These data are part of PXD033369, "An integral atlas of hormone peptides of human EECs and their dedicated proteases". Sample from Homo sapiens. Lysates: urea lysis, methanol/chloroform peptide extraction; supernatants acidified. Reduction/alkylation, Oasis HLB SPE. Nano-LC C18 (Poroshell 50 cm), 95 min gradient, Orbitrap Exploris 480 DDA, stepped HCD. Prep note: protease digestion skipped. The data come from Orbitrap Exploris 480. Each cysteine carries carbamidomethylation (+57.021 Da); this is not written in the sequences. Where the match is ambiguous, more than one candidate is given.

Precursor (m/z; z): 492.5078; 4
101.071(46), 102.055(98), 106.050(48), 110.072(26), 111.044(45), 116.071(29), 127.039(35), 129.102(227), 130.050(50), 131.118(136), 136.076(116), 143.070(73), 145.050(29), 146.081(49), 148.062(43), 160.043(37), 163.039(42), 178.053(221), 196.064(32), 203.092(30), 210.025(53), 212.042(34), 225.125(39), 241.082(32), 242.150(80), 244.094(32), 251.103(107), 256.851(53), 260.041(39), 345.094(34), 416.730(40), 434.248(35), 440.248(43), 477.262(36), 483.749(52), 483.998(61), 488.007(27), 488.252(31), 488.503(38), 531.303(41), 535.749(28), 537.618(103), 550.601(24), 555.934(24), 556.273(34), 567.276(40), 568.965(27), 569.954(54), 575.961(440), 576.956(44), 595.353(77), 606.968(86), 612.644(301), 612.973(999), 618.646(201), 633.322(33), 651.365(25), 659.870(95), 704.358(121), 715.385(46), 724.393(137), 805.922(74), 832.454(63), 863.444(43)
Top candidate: LQDYEEKTKKAERELS, 0.99
PTMs: none
Calculated mass: 1966.0007 Da
Precursor error: +0.7 ppm
Matched intensity: 38%
Bonds covered: 11 of 15
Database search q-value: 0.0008
Protein: Ezrin (EZR, P15311)
Position in protein: 351-366
Protein's organism: Homo sapiens
Neutral mass: 1966.002 Da
Order not fixed by the main ion series: T8-K9, E12-L15
Fragment annotation: 101.071 [imm(Q)], 102.055 [imm(E)], 106.050 [y1], 136.076 [imm(Y)], 225.125 [b2-NH3], 242.150 [b2], 416.730 [y7²⁺], 440.248 [y11³⁺], 488.007 [parent-H2O⁴⁺], 488.252 [parent-NH3⁴⁺], 488.503 [parent-NH3⁴⁺ M+1], 531.303 [y9²⁺], 537.618 [y13³⁺], 575.961 [y14³⁺], 595.353 [y10²⁺], 618.646 [y15³⁺], 633.322 [y5], 659.870 [y11²⁺], 704.358 [y6], 715.385 [y12-H2O²⁺], 724.393 [y12²⁺], 805.922 [y13²⁺], 832.454 [y7], 863.444 [y14²⁺]